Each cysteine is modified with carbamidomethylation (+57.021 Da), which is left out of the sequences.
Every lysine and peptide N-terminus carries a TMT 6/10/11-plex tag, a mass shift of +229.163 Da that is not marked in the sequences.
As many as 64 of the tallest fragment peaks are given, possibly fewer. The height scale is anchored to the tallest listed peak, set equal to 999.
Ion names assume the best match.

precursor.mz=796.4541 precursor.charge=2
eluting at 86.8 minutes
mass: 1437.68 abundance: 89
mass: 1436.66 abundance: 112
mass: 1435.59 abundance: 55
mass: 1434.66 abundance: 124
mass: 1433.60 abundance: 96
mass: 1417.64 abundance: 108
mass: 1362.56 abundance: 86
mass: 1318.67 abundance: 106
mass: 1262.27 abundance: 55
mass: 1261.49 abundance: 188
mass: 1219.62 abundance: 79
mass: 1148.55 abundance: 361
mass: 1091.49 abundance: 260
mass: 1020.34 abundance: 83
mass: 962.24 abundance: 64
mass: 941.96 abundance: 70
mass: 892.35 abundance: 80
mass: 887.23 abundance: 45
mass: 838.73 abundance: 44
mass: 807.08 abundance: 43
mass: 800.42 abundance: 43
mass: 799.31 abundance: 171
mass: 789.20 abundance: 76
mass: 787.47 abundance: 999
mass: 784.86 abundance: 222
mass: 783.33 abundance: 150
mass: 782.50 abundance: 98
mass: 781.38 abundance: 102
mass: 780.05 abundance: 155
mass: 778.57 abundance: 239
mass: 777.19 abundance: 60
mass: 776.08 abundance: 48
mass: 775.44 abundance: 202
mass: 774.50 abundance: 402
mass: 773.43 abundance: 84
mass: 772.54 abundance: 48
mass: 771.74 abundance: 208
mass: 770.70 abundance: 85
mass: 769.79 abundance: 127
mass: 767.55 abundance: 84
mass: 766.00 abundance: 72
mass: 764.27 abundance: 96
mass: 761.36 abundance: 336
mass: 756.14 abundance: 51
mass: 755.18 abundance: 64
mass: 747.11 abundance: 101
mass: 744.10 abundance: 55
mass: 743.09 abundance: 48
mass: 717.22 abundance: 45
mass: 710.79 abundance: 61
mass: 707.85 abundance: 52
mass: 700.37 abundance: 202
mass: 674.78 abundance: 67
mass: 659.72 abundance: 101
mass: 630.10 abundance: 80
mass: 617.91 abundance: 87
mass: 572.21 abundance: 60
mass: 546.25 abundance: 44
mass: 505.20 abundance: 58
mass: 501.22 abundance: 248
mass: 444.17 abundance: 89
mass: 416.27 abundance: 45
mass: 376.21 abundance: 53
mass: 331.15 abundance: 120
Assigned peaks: 787.47 [p-H2O++] | 1148.55 [y_10] | 1091.49 [y_9 or b_8] | 501.22 [y_4 or b_3] | 700.37 [b_5] | 1261.49 [y_11] | 799.31 [b_6] | 331.15 [b_1] | 1417.64 [b_11] | 1318.67 [b_10] | 781.38 [b_6-H2O] | 444.17 [b_2] | 1020.34 [y_8] | 892.35 [y_7] | 1219.62 [b_9] | 572.21 [b_4] | 416.27 [a_2] | 546.25 [y_9++] | 800.42 [b_6 isotope]
Peptide: TIGAQVYEQVVR
Probability correct: 99%
Calculated monoisotopic mass: 1590.8932 Da
Precursor mass error: +0.3 ppm
Intensity explained: 42%
Cleavages seen: 9 of 11
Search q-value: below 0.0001
Source protein: Beta-1,4-galactosyltransferase 5 (B4galt5, Q9JMK0)
Taxon: Mus musculus
Residues whose order the peaks leave open: Y7-Q9

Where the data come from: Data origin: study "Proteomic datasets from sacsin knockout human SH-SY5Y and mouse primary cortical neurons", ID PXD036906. The sample was prepared from Mus musculus. Proteins were cut into peptides with trypsin. Dissociation method: CID. Fragment m/z values are accurate only to about 0.5.